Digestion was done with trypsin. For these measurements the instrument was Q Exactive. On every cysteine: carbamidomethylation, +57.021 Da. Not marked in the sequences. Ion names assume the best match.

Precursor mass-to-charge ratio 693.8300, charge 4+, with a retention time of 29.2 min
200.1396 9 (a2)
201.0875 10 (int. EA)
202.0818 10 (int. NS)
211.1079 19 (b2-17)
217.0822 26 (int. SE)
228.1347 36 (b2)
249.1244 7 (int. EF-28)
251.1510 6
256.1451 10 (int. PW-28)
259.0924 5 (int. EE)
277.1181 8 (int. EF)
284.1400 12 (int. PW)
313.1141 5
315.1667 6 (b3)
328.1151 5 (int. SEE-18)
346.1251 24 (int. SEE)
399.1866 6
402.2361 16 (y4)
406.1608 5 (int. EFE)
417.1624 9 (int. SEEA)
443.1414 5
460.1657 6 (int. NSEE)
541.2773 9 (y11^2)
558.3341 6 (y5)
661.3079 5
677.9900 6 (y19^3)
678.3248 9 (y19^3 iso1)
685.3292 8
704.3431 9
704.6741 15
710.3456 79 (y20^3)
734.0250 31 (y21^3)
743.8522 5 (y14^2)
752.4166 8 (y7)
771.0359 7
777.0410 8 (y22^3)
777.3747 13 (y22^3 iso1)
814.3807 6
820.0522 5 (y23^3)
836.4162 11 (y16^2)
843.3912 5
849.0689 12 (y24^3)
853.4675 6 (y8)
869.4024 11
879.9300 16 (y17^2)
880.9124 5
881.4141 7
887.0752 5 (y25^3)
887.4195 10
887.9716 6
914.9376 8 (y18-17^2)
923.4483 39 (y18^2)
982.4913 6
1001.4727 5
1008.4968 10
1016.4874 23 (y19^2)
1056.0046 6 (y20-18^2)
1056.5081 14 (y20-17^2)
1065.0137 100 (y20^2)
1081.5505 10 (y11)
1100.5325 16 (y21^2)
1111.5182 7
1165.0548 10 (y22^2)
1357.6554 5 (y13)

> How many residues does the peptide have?
26 residues long.

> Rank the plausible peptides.
1. INSEEAPWSSGKEFEGGNTGHRPGTK [99%]

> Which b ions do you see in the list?
b2 and b3.

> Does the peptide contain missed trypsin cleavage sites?
Missed after K12; count 1.

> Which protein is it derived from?
Glutamine synthetase (glnA, A0A2S8IMW0, Burkholderia cepacia), residues 154 to 179.